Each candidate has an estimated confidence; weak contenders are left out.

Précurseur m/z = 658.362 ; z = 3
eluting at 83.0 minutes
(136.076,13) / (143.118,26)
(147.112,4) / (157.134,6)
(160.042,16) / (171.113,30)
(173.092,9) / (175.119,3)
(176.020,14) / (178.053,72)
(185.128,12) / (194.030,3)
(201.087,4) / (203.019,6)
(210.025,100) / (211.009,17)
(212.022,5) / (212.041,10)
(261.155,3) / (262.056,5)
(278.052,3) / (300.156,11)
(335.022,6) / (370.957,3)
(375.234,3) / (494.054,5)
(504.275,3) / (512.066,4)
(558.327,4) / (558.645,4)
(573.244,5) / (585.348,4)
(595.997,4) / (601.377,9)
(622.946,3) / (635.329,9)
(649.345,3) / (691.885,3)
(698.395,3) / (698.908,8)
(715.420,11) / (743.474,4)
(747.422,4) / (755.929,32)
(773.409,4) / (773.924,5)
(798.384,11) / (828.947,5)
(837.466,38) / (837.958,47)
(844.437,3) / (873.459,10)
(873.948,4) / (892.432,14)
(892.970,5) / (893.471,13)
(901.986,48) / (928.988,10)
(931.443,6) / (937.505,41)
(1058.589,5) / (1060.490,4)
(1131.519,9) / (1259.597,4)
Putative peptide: VAEYNNIRGQLNAINRK
Estimated confidence: 0.99
Mods: none
Theoretical neutral mass: 1972.0603 Da
Bonds covered: 9 of 16
Observed mass: 1972.064 Da
Peaks accounted for: Y immonium = 136.076; a2 = 143.118; y1 = 147.112; b2 = 171.113; b3 = 300.156; y14³⁺ = 558.645; y10²⁺ = 585.348; y5 = 601.377; y6-NH3 = 698.395; y12²⁺ = 698.908; y6 = 715.420; y13-NH3²⁺ = 747.422; y13²⁺ = 755.929; y14-NH3²⁺ = 828.947; y14²⁺ = 837.466; y15-H2O²⁺ = 892.970; y15-NH3²⁺ = 893.471; y15²⁺ = 901.986; y16-NH3²⁺ = 928.988; y16²⁺ = 937.505

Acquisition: Sample organism: Arabidopsis thaliana. Experimental condition: strain: Col-0; material: flower buds. Cleaved with trypsin. Instrument of acquisition: Q Exactive.